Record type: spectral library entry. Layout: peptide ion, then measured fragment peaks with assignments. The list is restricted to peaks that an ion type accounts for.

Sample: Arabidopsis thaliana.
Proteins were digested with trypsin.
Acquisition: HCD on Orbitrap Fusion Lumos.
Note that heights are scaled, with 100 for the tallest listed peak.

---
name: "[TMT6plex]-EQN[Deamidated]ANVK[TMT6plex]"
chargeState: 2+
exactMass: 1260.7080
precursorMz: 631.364
masses: [602.300,660.426,230.170,359.213,376.277,487.273,775.453,787.379,589.389,622.852,331.219,886.457,673.335,475.345,903.510,858.452,459.277,622.360]
heights: [100,82,67,32,30,23,16,15,11,10,9,9,8,8,8,7,6,4]
ion: ["b3","y4","whole tag","b1","y1","b2","y5","b5","y3","precursor-NH3(2+)","a1","b6","b4","y2","y6","a6","a2","precursor-H2O(2+)"]
Probability: 0.99

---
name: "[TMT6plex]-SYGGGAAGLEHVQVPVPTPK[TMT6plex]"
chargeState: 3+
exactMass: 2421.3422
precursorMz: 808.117
masses: [671.429,615.310,1092.553,473.329,728.874,867.551,664.844,110.071,230.170,850.426,376.275,778.408,963.511,793.406,966.617,722.367,770.498,1094.677,935.518,1077.654,1064.554,1229.606]
heights: [100,99,88,81,79,79,58,38,31,26,20,18,18,13,11,8,8,7,6,6,5,5]
ion: ["y4","b11(2+)","b10","y2","b13(2+)","y6","b12(2+)","imm H","whole tag","b8","y1","b14(2+)","b9","b7","y7","b6","y5","y8","a9","y8-NH3","a10","b11"]
Probability: 0.90